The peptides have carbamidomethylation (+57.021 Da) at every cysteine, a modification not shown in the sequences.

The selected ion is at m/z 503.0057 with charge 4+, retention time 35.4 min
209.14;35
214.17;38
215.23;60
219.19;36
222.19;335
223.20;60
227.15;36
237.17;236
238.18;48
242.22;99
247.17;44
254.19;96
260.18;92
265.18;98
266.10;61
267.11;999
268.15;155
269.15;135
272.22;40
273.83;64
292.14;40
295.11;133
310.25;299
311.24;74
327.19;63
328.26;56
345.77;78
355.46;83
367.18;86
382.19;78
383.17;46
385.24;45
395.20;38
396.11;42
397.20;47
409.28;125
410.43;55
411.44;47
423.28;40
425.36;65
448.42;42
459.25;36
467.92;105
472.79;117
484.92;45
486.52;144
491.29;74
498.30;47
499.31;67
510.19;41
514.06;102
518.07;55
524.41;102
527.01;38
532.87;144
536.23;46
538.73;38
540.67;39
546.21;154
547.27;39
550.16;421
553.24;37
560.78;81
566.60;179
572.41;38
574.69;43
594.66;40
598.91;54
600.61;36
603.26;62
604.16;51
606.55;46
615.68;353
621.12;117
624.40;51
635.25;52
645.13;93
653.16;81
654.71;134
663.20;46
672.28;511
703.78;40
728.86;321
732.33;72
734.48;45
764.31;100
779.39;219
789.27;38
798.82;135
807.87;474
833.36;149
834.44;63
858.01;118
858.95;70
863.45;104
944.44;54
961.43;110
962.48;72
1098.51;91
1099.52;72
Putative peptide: MYTGTILMHQTSVHVYK
Confidence: 99%
Competing matches: none
Molecular formula: C90H141N23O25S2
Calculated mass: 2007.9910 Da
Intensity explained: 47%
Cleavages seen: 13 of 16
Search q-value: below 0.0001
From protein: Putative aminopeptidase YhfE (yhfE, O07603)
Residues: 112-128
Precursor neutral mass: 2007.994 Da
Marked peaks: 267.11: a2+; 672.28: y11++; 807.87: y14++; 550.16: y9++; 615.68: y10++; 728.86: y12++; 310.25: y2+; 779.39: y13++; 546.21: y4+; 833.36: y7+; 295.11: b2+; 409.28: y3+; 858.01: y15++; 961.43: y8+; 645.13: y5+; 1098.51: y9+; 367.18: y9+++ or y6++; 1099.52: y9+ 13C; 962.48: y8+ 13C; 834.44: y7+ 13C; 536.23: b5-H2O+; 396.11: b3+; 547.27: y4+ 13C

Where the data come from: The sample originates from Bacillus subtilis subsp. subtilis NCIB 3610 = ATCC 6051 = DSM 10. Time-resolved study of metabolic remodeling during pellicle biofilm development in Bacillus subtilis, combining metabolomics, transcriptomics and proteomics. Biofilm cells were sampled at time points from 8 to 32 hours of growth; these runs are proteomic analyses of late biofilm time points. enzyme=trypsin. Fragmentation used: HCD. Expect fragment mass errors of up to 0.5 m/z.